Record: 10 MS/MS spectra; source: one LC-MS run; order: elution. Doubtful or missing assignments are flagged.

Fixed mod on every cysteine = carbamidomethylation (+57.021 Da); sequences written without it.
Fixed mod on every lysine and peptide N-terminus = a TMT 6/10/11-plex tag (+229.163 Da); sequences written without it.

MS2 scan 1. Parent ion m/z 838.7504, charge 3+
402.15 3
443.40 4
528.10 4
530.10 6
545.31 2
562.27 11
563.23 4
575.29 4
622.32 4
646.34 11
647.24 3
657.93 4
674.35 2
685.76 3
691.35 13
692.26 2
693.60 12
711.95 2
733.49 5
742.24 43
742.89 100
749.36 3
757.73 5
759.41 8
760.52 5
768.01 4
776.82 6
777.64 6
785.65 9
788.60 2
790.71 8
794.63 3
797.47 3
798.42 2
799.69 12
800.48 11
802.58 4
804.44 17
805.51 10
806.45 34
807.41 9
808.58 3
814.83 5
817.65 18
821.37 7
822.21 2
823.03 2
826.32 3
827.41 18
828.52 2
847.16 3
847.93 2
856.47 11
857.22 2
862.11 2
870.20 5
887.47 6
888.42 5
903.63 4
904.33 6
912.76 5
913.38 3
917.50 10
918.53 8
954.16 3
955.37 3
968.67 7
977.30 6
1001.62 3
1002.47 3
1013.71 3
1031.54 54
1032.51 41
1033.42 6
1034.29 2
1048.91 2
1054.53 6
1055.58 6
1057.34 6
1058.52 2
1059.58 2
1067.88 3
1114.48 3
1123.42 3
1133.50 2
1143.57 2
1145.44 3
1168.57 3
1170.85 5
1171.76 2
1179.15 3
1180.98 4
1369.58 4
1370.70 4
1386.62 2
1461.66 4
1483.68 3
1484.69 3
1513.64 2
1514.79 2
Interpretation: SNGSAIQNGSGGSNHLLECGGLR
Match confidence: near certain
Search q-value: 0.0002
From protein: Forkhead box protein P1 (FOXP1, Q9H334)
Position in protein: 11-33
Species: Homo sapiens
Neutral mass: 2513.229 Da
Order not shown by the fragments: S1-S4, G9-S10, G11-S13, C19-R23
Marked peaks: y5 562.27, y6 691.35, y7 804.44, y8 917.50, y9 1054.53, y10 1168.57, y13 1369.58, y15 1513.64, b4 575.29, b5 646.34, b6 759.41, b7 887.47, b8 1001.62, b15++ 799.69, y5 iso1 563.23, b5 iso1 647.24, y6 iso1 692.26, y7 iso1 805.51, y15 iso1 1514.79

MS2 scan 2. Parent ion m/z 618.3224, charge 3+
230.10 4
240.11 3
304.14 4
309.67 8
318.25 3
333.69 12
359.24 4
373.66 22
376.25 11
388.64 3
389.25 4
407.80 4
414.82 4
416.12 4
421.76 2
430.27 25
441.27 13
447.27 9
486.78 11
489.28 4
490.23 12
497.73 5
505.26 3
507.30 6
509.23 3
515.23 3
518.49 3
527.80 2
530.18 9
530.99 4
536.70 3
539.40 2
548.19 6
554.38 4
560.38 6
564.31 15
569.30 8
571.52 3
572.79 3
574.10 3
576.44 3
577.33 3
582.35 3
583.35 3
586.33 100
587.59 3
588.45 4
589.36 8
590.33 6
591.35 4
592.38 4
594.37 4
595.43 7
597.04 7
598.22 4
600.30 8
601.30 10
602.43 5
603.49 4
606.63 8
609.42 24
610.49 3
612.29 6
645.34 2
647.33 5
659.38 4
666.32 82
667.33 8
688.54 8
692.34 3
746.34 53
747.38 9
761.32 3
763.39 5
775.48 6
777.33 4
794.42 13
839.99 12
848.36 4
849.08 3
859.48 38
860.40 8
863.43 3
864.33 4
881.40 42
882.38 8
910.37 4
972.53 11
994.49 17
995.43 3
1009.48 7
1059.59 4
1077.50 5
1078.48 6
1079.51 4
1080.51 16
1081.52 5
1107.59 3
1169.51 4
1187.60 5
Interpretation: EMQQLLSQPQHER
Match confidence: near certain
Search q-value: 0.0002
From protein: TNFAIP3-interacting protein 2 (TNIP2, Q8NFZ5)
Position in protein: 107-119
Species: Homo sapiens
Neutral mass: 1851.945 Da
Order not shown by the fragments: Q10-H11
Marked peaks: y2 304.14, y4 569.30, y5 666.32, y5++ 333.69, y6 794.42, y7 881.40, y8 994.49, y8++ 497.73, y9 1107.59, y9++ 554.38, b1 359.24, b2 490.23, b4 746.34, b4++ 373.66, b5 859.48, b5++ 430.27, b6 972.53, b6++ 486.78, b7 1059.59, b7++ 530.18, b8 1187.60, b12++ 839.99, y10-H2O++ 609.42, b3-H2O 600.30, b3-NH3 601.30, y3 or y7++ 441.27, b3-NH3 iso1 602.43, y5 iso1 667.33, b4 iso1 747.38, b5 iso1 860.40, y7 iso1 882.38, y8 iso1 995.43

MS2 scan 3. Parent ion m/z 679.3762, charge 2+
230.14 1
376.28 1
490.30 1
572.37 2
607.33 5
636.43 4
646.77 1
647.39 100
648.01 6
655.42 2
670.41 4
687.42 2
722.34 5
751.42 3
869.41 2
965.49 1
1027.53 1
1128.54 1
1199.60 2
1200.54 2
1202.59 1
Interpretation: YVDDIM[+15.9949]K
Match confidence: very likely
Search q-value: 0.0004
From protein: ELMO domain-containing protein 2 (ELMOD2, Q8IZ81)
Position in protein: 73-79
Species: Homo sapiens
Neutral mass: 1356.738 Da
Order not shown by the fragments: Y1-D3, I5-M6
Marked peaks: y1 376.28, y3 636.43, y4 751.42, b3 607.33, b4 722.34, precursor-H2O++ 670.41

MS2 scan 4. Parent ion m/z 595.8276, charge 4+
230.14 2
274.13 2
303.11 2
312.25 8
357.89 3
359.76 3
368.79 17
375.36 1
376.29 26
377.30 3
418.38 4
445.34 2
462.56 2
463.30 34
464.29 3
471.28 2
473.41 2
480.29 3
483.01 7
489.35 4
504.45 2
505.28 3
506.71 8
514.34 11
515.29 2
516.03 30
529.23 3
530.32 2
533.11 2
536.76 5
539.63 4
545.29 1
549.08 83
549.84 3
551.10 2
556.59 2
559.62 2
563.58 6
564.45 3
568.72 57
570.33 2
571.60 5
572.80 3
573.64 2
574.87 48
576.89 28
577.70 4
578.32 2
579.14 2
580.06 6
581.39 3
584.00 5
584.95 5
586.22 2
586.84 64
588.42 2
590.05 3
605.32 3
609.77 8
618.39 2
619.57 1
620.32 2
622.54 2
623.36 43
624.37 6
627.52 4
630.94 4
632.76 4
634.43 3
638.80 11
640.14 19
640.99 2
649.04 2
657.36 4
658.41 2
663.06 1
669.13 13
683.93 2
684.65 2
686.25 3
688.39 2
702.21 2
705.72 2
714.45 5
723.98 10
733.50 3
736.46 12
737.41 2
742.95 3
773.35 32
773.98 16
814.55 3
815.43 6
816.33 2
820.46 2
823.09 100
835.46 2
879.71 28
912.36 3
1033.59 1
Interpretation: AHVSPHEM[+15.9949]LQAVVLCSK
Match confidence: near certain
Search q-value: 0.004
From protein: Ubiquitin carboxyl-terminal hydrolase 39 (USP39, Q53GS9)
Position in protein: 292-308
Species: Homo sapiens
Neutral mass: 2379.281 Da
Order not shown by the fragments: A1-A11
Marked peaks: y1 376.29, y2 463.30, y3 623.36, y4 736.46, y4++ 368.79, y5 835.46, b11++ 723.98, b12++ 773.35, b12+++ 516.03, b13++ 823.09, b13+++ 549.08, b14++ 879.71, b14+++ 586.84, b15+++ 640.14, b16+++ 669.13, y3-H2O 605.32, y1 iso1 377.30, y2 iso1 464.29, y4 iso1 737.41

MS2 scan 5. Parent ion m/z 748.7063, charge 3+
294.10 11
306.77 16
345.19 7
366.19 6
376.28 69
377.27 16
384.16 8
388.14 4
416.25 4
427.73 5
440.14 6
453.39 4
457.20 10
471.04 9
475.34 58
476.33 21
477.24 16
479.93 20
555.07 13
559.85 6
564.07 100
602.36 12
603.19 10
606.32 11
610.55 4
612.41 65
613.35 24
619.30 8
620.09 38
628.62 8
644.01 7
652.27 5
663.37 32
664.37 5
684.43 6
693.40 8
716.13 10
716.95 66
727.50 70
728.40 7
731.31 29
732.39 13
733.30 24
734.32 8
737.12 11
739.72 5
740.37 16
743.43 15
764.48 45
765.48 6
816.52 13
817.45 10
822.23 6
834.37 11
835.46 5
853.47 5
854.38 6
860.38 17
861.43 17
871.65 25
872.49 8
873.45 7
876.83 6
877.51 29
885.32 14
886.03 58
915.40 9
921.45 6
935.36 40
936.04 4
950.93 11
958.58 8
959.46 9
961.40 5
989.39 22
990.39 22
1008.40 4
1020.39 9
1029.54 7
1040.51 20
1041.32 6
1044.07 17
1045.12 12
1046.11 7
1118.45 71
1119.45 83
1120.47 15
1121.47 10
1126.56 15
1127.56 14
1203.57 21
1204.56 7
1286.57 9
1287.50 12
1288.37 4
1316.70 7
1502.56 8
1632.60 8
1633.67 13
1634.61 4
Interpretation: DAWEEEEPASQMHVK
Match confidence: near certain
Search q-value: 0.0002
From protein: Puratrophin-1 (PLEKHG4, Q58EX7)
Position in protein: 30-44
Species: Homo sapiens
Neutral mass: 2243.097 Da
Order not shown by the fragments: S10-Q11
Marked peaks: y1 376.28, y2 475.34, y3 612.41, y3++ 306.77, y4 743.43, y6 958.58, y6++ 479.93, y7 1029.54, y8 1126.56, y8++ 564.07, y9++ 628.62, y13++ 915.40, y14++ 950.93, b1 345.19, b2 416.25, b3 602.36, b4 731.31, b5 860.38, b6 989.39, b7 1118.45, b7++ 559.85, b9 1286.57, b9++ 644.01, b12 1632.60, b13++ 885.32, b14++ 935.36, y5-H2O 853.47, y5-NH3 854.38, y9-H2O++ 619.30, a2 388.14, a6 961.40, y1 iso1 377.27, y2 iso1 476.33, y3 iso1 613.35, b4 iso1 732.39

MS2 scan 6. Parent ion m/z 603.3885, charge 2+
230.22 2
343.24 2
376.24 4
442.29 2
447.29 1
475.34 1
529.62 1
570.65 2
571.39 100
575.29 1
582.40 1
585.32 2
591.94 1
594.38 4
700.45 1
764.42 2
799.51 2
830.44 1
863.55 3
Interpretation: IVVAM[+15.9949]AK
Match confidence: likely
Also possible: IVGM[+15.9949]IAK - long shot
The evidence is split between these peptides.
Neutral mass: 1204.762 Da
Marked peaks for the leading candidate: y1 376.24, y2 447.29, y6 863.55, b1 343.24, b2 442.29, b6 830.44

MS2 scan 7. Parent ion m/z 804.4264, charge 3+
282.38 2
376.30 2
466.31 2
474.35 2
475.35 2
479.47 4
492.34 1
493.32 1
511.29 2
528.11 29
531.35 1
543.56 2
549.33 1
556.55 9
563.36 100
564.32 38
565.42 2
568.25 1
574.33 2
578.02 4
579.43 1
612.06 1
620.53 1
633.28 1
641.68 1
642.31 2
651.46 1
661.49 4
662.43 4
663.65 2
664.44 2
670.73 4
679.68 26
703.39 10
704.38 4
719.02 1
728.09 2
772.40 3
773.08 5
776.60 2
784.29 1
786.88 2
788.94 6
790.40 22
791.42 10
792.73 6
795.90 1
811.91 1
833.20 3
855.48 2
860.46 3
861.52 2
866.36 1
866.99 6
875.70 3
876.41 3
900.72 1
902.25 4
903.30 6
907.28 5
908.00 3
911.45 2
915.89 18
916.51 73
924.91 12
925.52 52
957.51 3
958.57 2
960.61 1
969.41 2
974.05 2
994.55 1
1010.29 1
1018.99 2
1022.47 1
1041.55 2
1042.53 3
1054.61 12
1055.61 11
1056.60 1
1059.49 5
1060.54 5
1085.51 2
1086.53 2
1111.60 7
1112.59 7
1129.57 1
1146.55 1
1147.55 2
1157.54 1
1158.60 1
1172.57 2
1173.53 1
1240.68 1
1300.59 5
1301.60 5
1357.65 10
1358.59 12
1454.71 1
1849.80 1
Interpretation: CALESPPTSQGPPPTVPPPPR
Match confidence: near certain
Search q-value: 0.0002
From protein: Three-prime repair exonuclease 1 (TREX1, Q9NSU2)
Position in protein: 42-62
Species: Homo sapiens
Neutral mass: 2410.257 Da
Order not shown by the fragments: C1-L3, P6-T8, S9-Q10, P14-T15, P18-R21
Marked peaks: y4 466.31, y5 563.36, y8 860.46, y9 957.51, y9++ 479.47, y10 1054.61, y10++ 528.11, y11 1111.60, y11++ 556.55, b3 574.33, b4 703.39, b5 790.40, b8 1085.51, b10 1300.59, b11 1357.65, b11++ 679.68, b12 1454.71, b15++ 875.70, b16++ 924.91, b5-H2O 772.40, b16-H2O++ 915.89, y5 iso1 564.32, b4 iso1 704.38, b5 iso1 791.42, y8 iso1 861.52, b10 iso1 1301.60

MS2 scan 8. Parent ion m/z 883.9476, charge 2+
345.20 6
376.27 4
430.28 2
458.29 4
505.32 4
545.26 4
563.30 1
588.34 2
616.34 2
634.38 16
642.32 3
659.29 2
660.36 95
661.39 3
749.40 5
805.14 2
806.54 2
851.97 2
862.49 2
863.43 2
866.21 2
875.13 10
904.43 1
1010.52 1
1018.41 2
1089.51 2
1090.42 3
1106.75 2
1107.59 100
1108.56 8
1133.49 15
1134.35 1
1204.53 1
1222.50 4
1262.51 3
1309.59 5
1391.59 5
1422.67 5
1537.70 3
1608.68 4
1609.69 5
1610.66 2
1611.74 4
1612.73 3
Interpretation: DLSDPFNDEEK
Match confidence: near certain
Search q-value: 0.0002
From protein: Ubinuclein-1 (UBN1, Q9NPG3)
Position in protein: 86-96
Species: Homo sapiens
Neutral mass: 1765.881 Da
Order not shown by the fragments: none
Marked peaks: y1 376.27, y2 505.32, y3 634.38, y4 749.40, y5 863.43, y6 1010.52, y7 1107.59, y8 1222.50, y9 1309.59, y10 1422.67, b1 345.20, b2 458.29, b4 660.36, b6 904.43, b7 1018.41, b8 1133.49, b9 1262.51, b10 1391.59, y3-H2O 616.34, y7-H2O 1089.51, y8-H2O 1204.53, b4-H2O 642.32, a2 430.28, precursor-H2O++ 875.13, b4 iso1 661.39, y7 iso1 1108.56, b8 iso1 1134.35

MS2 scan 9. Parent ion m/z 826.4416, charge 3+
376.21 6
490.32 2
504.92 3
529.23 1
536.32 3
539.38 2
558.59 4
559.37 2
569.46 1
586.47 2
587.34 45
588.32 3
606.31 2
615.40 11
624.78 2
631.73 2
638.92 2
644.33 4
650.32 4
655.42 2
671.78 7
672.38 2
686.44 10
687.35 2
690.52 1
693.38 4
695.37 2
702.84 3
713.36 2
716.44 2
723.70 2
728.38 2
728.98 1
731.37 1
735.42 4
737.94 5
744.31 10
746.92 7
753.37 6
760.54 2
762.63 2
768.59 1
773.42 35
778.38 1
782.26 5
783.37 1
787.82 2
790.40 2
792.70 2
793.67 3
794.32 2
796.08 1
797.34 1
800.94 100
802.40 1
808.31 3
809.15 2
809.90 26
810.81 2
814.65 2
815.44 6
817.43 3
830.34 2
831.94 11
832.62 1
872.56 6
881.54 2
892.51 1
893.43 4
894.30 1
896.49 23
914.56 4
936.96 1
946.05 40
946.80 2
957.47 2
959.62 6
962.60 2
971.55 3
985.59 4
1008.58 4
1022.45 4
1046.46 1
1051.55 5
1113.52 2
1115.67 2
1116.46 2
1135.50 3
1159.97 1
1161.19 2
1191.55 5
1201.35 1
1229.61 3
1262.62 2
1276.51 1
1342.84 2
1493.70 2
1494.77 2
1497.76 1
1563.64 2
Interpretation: LM[+15.9949]PENPTYAETAVEVPNK
Match confidence: near certain
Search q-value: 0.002
From protein: E3 ubiquitin-protein ligase listerin (LTN1, O94822)
Position in protein: 1519-1536
Species: Homo sapiens
Neutral mass: 2476.303 Da
Order not shown by the fragments: L1-Y8, A9-T11, V15-N17
Marked peaks: y1 376.21, y4 686.44, y5 815.44, y6 914.56, b8 1191.55, b11++ 746.92, b12++ 782.26, b13++ 831.94, b17++ 1051.55, y14-H2O++ 872.56, b11-H2O++ 737.94, b12-H2O++ 773.42, y3 or b3 587.34, b14++ or y6-H2O 896.49, b15++ or y15++ 946.05, y4 iso1 687.35

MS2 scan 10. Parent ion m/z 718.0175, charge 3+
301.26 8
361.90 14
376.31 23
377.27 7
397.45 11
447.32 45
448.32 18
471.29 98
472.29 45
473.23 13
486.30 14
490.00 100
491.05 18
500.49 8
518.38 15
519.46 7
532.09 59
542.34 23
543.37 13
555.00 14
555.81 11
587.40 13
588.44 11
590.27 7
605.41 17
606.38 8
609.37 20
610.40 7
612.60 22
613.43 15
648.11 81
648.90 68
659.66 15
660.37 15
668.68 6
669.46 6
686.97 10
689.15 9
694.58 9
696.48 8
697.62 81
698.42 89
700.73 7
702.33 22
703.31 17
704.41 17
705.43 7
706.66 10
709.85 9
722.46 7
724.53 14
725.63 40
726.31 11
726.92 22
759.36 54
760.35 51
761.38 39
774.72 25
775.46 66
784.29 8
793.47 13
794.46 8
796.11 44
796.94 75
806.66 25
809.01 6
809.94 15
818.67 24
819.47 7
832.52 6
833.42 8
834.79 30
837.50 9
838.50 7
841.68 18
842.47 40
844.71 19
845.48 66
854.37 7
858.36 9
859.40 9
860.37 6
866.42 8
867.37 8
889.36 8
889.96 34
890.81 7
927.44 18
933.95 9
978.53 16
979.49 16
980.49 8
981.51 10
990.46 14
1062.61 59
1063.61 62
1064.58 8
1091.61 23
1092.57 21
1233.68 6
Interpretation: CSLEFLEDAVGCAPAQR
Match confidence: very likely
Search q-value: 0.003
From protein: CDK5 and ABL1 enzyme substrate 2 (CABLES2, Q9BTV7)
Position in protein: 129-145
Species: Homo sapiens
Neutral mass: 2151.031 Da
Order not shown by the fragments: C1-L3, E4-F5, E7-D8, A15-R17
Marked peaks: y4 471.29, y5 542.34, y6 702.33, y7 759.36, y8 858.36, y11++ 587.40, b3 590.27, b5 866.42, b8++ 612.60, b9++ 648.11, b10++ 697.62, b11++ 725.63, b13++ 841.68, b14++ 889.96, b12-H2O++ 796.94, b13-H2O++ 832.52

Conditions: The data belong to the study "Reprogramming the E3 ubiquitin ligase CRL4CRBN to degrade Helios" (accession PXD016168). The sample was sourced from Homo sapiens. Digestion was done with trypsin. Spectra were recorded on Orbitrap Fusion Lumos using CID fragmentation. Expect fragment mass errors of up to 0.5 m/z.